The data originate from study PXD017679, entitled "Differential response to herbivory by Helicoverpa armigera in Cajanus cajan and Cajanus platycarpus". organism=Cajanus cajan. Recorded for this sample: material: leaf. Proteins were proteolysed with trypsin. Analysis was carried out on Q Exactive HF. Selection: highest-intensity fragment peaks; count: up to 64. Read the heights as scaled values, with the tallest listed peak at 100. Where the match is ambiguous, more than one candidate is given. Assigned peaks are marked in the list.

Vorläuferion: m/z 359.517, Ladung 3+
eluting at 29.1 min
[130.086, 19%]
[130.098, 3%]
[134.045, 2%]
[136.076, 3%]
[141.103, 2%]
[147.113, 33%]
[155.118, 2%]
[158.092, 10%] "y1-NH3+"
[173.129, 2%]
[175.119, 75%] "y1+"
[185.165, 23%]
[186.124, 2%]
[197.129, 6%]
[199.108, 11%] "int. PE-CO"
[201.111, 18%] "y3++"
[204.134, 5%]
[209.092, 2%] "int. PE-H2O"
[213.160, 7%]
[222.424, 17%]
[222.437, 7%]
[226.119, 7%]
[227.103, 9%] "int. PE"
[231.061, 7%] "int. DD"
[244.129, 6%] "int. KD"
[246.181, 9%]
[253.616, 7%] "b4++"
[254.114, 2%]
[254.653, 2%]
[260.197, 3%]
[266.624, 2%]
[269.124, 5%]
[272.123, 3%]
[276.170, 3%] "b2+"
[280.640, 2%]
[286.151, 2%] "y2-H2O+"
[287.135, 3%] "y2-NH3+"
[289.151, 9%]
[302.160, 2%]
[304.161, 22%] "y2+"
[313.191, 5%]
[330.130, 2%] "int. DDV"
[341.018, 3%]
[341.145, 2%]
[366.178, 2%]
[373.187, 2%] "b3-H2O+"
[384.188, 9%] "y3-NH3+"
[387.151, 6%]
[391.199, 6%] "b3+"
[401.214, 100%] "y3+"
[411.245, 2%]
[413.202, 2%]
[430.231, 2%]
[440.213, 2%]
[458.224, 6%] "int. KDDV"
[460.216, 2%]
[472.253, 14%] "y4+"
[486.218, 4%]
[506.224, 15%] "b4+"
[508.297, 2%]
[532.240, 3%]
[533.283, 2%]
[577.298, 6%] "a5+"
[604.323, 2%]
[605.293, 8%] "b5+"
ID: FKDDVAPER (confidence 0.99)
Mods: none
Molecular formula: C47H73N13O16
Theoretical neutral mass: 1075.5298 Da
Cleavages seen: 7 of 8
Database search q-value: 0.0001
Precursor neutral mass: 1075.529 Da